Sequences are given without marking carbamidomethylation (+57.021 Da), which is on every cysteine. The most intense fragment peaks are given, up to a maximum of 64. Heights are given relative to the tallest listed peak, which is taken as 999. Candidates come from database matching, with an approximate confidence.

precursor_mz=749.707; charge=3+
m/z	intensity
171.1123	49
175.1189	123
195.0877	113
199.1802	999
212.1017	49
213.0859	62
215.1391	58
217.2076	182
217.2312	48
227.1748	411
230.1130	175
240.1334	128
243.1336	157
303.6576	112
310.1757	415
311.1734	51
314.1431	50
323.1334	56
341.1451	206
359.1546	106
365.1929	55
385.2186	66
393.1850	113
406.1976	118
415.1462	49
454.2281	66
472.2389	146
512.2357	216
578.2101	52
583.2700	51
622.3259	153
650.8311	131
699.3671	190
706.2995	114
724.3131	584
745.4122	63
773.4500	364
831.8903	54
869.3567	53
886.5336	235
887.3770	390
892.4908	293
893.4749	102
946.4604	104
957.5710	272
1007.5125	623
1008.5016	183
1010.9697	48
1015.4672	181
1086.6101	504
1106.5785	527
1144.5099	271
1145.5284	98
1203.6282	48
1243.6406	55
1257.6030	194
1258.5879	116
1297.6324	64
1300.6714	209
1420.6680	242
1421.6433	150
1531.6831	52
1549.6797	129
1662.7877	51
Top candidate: LLETQLEYIEKYPDSDYK
Certainty: very strong
Competing matches: none in contention
Calculated monoisotopic mass: 2246.0994 Da | Bonds covered: 12 of 17 | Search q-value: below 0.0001
Peaks accounted for:
ion	m/z
a2	199.1802
b2	227.1748
y2	310.1757
ETQ-H2O internal	341.1451
ETQ internal	359.1546
LEY internal	406.1976
PDSD internal	415.1462
LETQ internal	472.2389
y4	512.2357
PDSDY internal	578.2101
y6-H2O	706.2995
y6	724.3131
y13++	831.8903
y7-H2O	869.3567
y7	887.3770
y15++	946.4604
y16++	1010.9697
y8	1015.4672
y9	1144.5099
y10	1257.6030
y11	1420.6680
y12-H2O	1531.6831
y12	1549.6797
y13	1662.7877

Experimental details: Origin (species): Streptococcus mutans serotype C. Streptococcus mutans wild type and deletion mutants of sortase A and the 4'-phosphopantetheinyl transferase Sfp were compared. These runs are the proteomes of cytoplasmic membrane preparations from each strain. The design tests how the gene deletions change the membrane proteome. Conditions of this sample: material: cytoplasmic membrane; medium: Terleckyj defined medium; genotype: wild type. Protease for the digest: trypsin. Acquisition was done on Q Exactive HF.